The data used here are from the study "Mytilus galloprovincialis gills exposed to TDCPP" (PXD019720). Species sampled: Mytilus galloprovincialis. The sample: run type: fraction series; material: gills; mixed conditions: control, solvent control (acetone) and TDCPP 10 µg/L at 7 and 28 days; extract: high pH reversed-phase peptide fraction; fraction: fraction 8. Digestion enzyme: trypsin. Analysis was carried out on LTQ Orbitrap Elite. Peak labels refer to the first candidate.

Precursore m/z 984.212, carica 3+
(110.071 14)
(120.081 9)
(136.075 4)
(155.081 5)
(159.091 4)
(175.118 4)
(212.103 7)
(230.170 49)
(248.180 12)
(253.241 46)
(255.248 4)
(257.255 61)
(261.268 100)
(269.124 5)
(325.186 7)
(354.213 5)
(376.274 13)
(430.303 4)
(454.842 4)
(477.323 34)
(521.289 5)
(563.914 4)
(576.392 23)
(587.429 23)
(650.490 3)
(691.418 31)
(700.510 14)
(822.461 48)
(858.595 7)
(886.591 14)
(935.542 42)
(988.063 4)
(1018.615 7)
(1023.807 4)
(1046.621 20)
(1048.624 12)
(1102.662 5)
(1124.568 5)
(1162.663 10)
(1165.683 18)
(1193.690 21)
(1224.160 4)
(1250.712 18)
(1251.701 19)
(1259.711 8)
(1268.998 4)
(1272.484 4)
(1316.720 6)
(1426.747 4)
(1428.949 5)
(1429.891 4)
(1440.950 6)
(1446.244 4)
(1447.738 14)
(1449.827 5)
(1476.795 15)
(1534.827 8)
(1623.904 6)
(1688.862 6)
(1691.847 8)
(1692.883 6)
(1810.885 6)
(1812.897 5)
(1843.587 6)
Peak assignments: y1 at 376.274 | y2 at 477.323 | y3 at 576.392 | y4 at 691.418 | y5 at 822.461 | y6 at 935.542 | y7 at 1048.624 | y8 at 1162.663 | y9 at 1259.711 | b1 at 587.429 | b2 at 700.510 | b3 at 886.591 | b4 at 1046.621 | b5 at 1193.690 | b6 at 1250.712 | b8 at 1476.795 | a3 at 858.595 | GP internal at 155.081 | PN internal at 212.103 | GPN internal at 269.124 | PNL internal at 325.186 | imm(F) at 120.081 | imm(W) at 159.091 | cleaved tag at 230.170
Suggested sequence: [+229.1629]-K[+229.1629]IWC[+57.0215]FGPEGTGPNLLMDVTK[+229.1629]
Estimated confidence: almost certain, 99%
Modified residues: a TMT 6/10/11-plex tag on the N-terminus, a TMT 6/10/11-plex tag on K1, carbamidomethylation on C4 and a TMT 6/10/11-plex tag on K20
Molecular formula: C126[13C]12H219N28[15N]3O35S2
Theoretical neutral mass: 2949.6065 Da
Intensity explained: 50%
Cleavages seen: 16 of 19
Protein's organism: Mytilus galloprovincialis